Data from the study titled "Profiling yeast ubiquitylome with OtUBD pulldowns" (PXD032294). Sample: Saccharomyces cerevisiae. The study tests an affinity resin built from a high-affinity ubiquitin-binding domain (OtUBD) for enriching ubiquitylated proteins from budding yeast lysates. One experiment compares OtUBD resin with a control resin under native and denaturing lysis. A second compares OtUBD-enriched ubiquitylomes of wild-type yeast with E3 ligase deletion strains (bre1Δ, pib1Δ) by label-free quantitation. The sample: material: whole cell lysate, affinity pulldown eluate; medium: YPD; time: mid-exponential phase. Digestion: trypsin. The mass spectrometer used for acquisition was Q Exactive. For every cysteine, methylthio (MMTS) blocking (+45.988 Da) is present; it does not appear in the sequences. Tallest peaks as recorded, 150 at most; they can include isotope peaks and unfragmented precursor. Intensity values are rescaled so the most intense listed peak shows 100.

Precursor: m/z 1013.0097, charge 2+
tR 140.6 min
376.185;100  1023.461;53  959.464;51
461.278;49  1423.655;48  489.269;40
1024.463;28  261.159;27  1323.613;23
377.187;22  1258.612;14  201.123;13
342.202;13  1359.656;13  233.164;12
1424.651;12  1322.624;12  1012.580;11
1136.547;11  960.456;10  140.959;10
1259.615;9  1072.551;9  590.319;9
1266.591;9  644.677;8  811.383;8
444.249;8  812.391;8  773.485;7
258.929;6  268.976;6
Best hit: FLDIITGELPDSM[+15.9949]TTVEK (prob. 0.90)
PTMs: oxidation on M13
Calculated mass: 2024.0024 Da
Bonds covered: 7 of 17
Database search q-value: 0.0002
Protein match: Nucleoporin NUP120 (NUP120, P35729)
Location: 532-549
Peaks accounted for: int. TV (201.123); a2 (233.164); b2 (261.159); int. LDI (342.202); b3 (376.185); b3 13C (377.187); b4 (489.269); y7 (811.383); y7 13C (812.391); y9-CH4SO (959.464); y9 (1023.461); y9 13C (1024.463); y10-CH4SO (1072.551); y10 (1136.547); y12-CH4SO (1258.612); y12-CH4SO 13C (1259.615); y13-CH4SO (1359.656); y13 (1423.655); y13 13C (1424.651)